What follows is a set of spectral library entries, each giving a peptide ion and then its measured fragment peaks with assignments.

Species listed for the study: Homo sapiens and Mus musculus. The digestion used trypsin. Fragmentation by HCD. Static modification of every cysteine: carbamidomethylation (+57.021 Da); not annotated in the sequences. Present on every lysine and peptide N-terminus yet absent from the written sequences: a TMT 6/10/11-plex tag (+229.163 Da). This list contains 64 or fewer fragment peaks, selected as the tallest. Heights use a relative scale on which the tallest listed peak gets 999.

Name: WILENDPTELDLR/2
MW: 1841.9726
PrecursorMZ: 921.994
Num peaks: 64
156.113 23
158.092 37 y1-NH3
173.149 32
175.119 203 y1
175.156 29
176.159 30
181.097 23 internal-PT-H2O
186.152 19
188.159 32
199.107 23 internal-PT
201.123 14 internal-LD-CO
229.118 15 internal-LD
230.170 519 intact tag
248.181 15
271.176 73 y2-NH3
288.176 28
288.203 999 y2
298.186 13
310.139 33 internal-PTE-H2O
328.150 43 internal-PTE
340.149 13
376.275 22
386.204 22 y3-NH3
388.254 164 a1
403.230 34 y3
415.258 21
416.249 480 b1
441.234 19 internal-PTEL
472.204 13 internal-LEND
499.285 14 y4-NH3
501.338 73 a2
516.313 68 y4
528.345 15
529.333 318 b2
538.252 19
556.261 65 internal-PTELD
614.424 26 a3
642.417 165 b3
669.347 14 internal-PTELDL
743.464 27 a4
771.459 148 b4
799.432 36
825.445 39 y7-H2O
826.428 44 y7-NH3
843.455 905 y7
885.501 64 b5
913.483 24 parent-NH3²⁺
928.542 18
958.486 19 y8
982.519 17 b6-H2O
983.504 27 b6-NH3
1000.528 434 b6
1072.523 44 y9
1183.547 15 y10-H2O
1201.568 42 y10
1314.650 91 y11
1327.669 33 b9
1427.731 79 y12
1538.772 13
1555.776 53 b11
1613.811 26
1684.843 41
1685.842 68
1687.859 52
Match confidence: 0.99

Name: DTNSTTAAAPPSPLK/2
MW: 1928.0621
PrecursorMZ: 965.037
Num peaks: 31
125.861 79
138.780 90
168.508 96
178.299 160
230.170 999 intact tag
295.686 113
345.196 294 b1
376.276 319 y1
499.207 121
538.898 136
560.283 135 b3
586.410 545 y3
674.437 161
710.437 146
711.424 146
748.366 161 b5
770.498 161 y5
771.487 250
849.418 165 b6
867.545 971 y6
892.446 163
901.508 467
902.452 138 b7-H2O
920.457 348 b7
921.449 161
939.578 139
991.488 496 b8
1062.528 262 b9
1063.531 294 b9 M+1
1594.548 141
1814.236 176
Match confidence: 0.99